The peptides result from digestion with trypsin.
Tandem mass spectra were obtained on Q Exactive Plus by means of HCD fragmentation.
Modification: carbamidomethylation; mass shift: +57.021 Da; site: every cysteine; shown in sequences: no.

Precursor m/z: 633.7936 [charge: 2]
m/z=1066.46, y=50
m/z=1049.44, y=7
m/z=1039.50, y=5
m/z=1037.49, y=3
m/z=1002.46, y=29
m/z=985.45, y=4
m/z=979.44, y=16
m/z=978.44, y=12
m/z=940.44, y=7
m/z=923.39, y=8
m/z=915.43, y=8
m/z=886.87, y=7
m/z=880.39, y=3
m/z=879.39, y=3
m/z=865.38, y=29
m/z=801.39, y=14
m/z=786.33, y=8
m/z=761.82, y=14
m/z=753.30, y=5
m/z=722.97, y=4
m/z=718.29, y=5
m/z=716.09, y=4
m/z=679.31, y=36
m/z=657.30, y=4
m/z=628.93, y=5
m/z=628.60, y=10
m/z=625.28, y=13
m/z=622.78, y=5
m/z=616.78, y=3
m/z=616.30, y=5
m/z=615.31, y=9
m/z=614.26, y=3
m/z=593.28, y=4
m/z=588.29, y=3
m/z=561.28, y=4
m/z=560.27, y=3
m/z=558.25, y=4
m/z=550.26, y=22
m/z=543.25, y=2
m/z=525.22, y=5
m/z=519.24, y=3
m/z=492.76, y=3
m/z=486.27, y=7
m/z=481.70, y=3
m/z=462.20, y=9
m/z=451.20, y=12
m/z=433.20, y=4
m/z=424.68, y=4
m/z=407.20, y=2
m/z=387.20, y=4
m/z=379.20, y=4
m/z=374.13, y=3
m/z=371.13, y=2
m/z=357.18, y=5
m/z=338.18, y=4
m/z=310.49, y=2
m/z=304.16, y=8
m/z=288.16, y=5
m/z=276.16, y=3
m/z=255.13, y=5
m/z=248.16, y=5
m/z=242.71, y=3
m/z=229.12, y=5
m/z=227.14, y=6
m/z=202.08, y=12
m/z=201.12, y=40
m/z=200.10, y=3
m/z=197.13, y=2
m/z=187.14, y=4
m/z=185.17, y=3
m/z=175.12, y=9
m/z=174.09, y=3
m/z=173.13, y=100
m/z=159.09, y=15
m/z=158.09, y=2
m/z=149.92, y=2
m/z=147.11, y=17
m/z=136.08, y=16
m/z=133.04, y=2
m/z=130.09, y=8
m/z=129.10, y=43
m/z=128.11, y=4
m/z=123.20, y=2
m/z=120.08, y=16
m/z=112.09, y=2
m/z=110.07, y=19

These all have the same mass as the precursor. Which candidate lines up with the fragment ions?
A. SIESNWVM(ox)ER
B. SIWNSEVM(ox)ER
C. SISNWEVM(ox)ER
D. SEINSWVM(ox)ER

C, peptide SISNWEVM(ox)ER. Series b and y, matched ions: 6 for A, 10 for B, 12 for C and 4 for D.

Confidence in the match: firm, 99%
Marked peaks: 175.12 -> y1 +R; 304.16 -> y2 +E; 451.20 -> y3 +M(ox); 550.26 -> y4 +V; 679.31 -> y5 +E; 865.38 -> y6 +W; 433.20 -> y6++; 979.44 -> y7 +N; 1066.46 -> y8 +S; 201.12 -> b2 +SI; 288.16 -> b3 +S; 588.29 -> b5 +NW; 158.09 -> y1-NH3; 486.27 -> y4-CH4SO; 615.31 -> y5-CH4SO; 801.39 -> y6-CH4SO; 424.68 -> y6-NH3++; 915.43 -> y7-CH4SO; 481.70 -> y7-NH3++; 1002.46 -> y8-CH4SO; 1049.44 -> y8-NH3; 525.22 -> y8-NH3++; 173.13 -> a2; 625.28 -> parent-NH3++; 174.09 -> SN-CO internal; 202.08 -> SN internal; 229.12 -> EV internal; 112.09 -> Imm-R-NH3; 159.09 -> Imm-W